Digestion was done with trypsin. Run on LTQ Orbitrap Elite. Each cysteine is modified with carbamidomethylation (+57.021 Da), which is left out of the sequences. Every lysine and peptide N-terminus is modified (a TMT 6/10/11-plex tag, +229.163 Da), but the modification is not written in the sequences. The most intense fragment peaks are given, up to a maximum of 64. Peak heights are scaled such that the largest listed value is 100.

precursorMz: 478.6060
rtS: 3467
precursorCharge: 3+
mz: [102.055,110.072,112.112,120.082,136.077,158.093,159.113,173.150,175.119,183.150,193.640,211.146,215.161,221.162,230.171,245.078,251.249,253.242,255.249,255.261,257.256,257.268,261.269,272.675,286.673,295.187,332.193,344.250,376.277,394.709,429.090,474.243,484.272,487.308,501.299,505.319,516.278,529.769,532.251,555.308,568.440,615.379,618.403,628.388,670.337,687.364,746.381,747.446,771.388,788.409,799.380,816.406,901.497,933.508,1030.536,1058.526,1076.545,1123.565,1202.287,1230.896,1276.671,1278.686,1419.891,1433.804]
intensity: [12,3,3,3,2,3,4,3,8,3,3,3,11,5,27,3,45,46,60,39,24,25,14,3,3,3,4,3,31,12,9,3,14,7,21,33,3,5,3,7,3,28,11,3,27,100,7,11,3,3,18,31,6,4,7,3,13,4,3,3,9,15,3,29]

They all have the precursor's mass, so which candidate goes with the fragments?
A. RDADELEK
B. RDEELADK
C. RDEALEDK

Answer: A
Matches (b and y ions) = 12 for A, 6 for B and 6 for C.

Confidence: 99%
Annotation:
mz,ion
376.277,y1
505.319,y2
618.403,y3
747.446,y4
933.508,y6
193.640,b1^2+
501.299,b2
286.673,b3^2+
687.364,b4
816.406,b5
1058.526,b7
529.769,b7^2+
487.308,y2-H2O
1030.536,y7-H2O
484.272,b2-NH3
555.308,b3-NH3
670.337,b4-NH3
799.380,b5-NH3
788.409,a5
1433.804,p
102.055,immonium E
230.171,intact tag